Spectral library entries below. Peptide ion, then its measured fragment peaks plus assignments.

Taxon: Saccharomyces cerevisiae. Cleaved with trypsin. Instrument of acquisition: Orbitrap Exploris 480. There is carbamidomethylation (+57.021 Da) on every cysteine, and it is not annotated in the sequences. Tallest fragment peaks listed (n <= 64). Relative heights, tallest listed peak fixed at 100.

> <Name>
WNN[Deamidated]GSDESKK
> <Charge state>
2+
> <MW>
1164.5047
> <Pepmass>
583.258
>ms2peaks
129.103;21 "y1-H2O"
130.066;22
130.086;5 "y1-NH3"
132.081;15
147.113;11 "y1"
158.060;16
159.092;100 "imm(W)"
159.108;6
170.059;21
214.098;14
216.134;7 "internal SK"
227.514;5
272.103;4
284.103;27 "b2-NH3"
301.131;6 "b2"
362.241;9 "y3"
399.130;9 "b3-NH3"
433.198;5 "y8++"
469.528;5
473.269;4 "y4-H2O"
491.282;10 "y4"
503.727;6
512.214;5
559.486;4
565.747;5
566.235;10
574.750;24 "parent-NH3++"
606.308;7 "y5"
693.337;7 "y6"
750.365;38 "y7"
847.389;6 "y8-H2O"
865.391;53 "y8"
961.417;5 "y9-H2O"
962.411;9 "y9-NH3"
979.431;46 "y9"
990.404;5
991.437;16
1017.414;6
1019.425;4 "b9"
$$$$
How sure: 99%

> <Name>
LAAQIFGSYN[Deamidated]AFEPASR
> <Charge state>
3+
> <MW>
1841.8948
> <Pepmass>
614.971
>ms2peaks
101.071;3 "imm(Q)"
102.055;8 "imm(E)"
113.060;8
120.081;74 "imm(F)"
129.103;5
131.070;3
133.061;7
133.086;11
136.076;44 "imm(Y)"
147.113;4
157.134;15 "a2"
158.093;4 "y1-NH3"
166.084;5
169.097;4 "internal PA"
175.119;10 "y1"
177.113;4
185.128;16 "b2"
188.096;6
191.118;5
193.066;9
200.104;11 "internal AQ"
209.093;4
210.110;8
215.624;14 "y4++"
223.108;4 "internal SY-CO"
232.123;10
245.128;4 "y2-NH3"
249.124;6 "internal FE-CO"
251.105;3 "internal SY"
254.138;7
256.167;6 "b3"
262.152;5 "y2"
271.140;8 "y5-H2O++"
273.192;3
276.150;4
277.119;5 "internal FE"
279.099;7 "internal YN[Deamidated]"
333.191;9 "y3"
334.141;4 "internal N[Deamidated]AF"
384.223;18 "b4"
413.215;11 "y4-NH3"
423.153;6 "internal GSYN[Deamidated]"
430.241;100 "y4"
497.307;10 "b5"
531.293;4
541.273;9 "y5-H2O"
549.312;53
559.282;38 "y5"
561.301;8
570.212;3
657.345;5
701.387;7 "b7"
706.352;46 "y6"
770.418;5 "b8-H2O"
777.386;21 "y7"
789.439;5
833.466;5
877.490;5
892.417;17 "y8"
921.521;5
965.537;4
1044.499;5
1066.515;6 "b10"
1199.529;4 "y11"
$$$$
How sure: 99%

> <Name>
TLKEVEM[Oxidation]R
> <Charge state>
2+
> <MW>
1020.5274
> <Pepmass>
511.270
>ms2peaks
101.071;5
102.055;3 "imm(E)"
110.071;2
112.087;2 "imm(R-NH3)"
129.102;94
136.076;4
143.118;3
157.134;3
158.093;3 "y1-NH3"
175.119;8 "y1"
183.149;3
187.144;100 "a2"
199.182;3
211.144;2
213.124;2
215.139;13 "b2"
224.138;2
240.135;5
241.127;2
242.186;4 "internal LK"
258.156;10 "y2-CH4SO"
322.154;13 "y2"
343.234;2 "b3"
354.202;5
357.212;2 "internal KEV"
363.692;11
371.229;2 "internal LKE"
372.206;31 "y6-CH4SO++"
372.263;3
387.193;4
395.692;14 "y6-NH3++"
399.220;2
404.205;54 "y6++"
428.749;4 "y7-CH4SO++"
436.257;3
444.221;2
447.235;3
451.198;8 "y3"
451.274;4
454.263;2 "b4-H2O"
460.747;12 "y7++"
465.746;2
470.269;3
470.761;3
472.277;9 "b4"
479.273;25 "parent-CH4SO++"
486.267;23 "y4-CH4SO"
489.249;2
493.289;5
502.266;3 "parent-H2O++"
502.730;2
550.264;25 "y4"
559.253;2
571.344;2 "b5"
597.301;6
615.308;64 "y5-CH4SO"
661.299;4 "y5-H2O"
679.308;59 "y5"
688.289;7
726.380;3
743.404;78 "y6-CH4SO"
789.393;3 "y6-H2O"
801.428;2
807.402;60 "y6"
$$$$
How sure: 99%